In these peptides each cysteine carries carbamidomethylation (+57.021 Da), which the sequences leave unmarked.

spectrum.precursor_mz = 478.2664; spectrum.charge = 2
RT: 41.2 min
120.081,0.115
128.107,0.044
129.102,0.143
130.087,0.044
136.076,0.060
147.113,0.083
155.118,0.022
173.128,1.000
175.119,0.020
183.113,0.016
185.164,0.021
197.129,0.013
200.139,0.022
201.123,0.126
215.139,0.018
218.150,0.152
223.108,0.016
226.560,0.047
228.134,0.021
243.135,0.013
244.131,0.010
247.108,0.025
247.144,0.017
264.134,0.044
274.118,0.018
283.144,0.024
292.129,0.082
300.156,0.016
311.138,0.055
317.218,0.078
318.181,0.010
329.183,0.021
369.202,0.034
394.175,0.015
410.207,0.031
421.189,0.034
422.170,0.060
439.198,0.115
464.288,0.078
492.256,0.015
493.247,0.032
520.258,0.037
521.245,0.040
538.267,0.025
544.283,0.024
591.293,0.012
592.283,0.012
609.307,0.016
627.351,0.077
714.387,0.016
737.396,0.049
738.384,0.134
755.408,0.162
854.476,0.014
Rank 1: TVQYFVAK
Assignment confidence: very strong, 99%
Could also be: none
Formula: C46H70N10O12 | Theoretical neutral mass: 954.5175 Da | Precursor error: +0.8 ppm | Share of listed intensity explained: 80% | Backbone bonds with an ion: 7 of 7 | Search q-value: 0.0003 | Neutral mass: 954.518 Da | Residues whose order the peaks leave open: none
Ion assignments: 147.113: y1, 218.150: y2, 317.218: y3, 464.288: y4, 627.351: y5, 755.408: y6, 854.476: y7, 201.123: b2, 329.183: b3, 738.384: b6, 129.102: y1-H2O, 130.087: y1-NH3, 200.139: y2-H2O, 183.113: b2-H2O, 173.128: a2, 228.134: int VQ, 247.144: int FV, 264.134: int QY-CO, 283.144: int YF-CO, 292.129: int QY, 311.138: int YF, 318.181: int FVA, 410.207: int YFV, 439.198: int QYF, 538.267: int VQYF, 120.081: imm(F), 136.076: imm(Y)

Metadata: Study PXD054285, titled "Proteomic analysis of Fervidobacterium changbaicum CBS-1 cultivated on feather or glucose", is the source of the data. The sample originates from Fervidobacterium changbaicum. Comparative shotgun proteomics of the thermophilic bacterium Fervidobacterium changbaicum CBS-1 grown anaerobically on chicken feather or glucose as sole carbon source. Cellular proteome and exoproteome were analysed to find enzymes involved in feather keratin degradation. Sample conditions: strain: CBS-1; genome: CP026721. Proteins were proteolysed with trypsin. Source instrument: Orbitrap Exploris 480.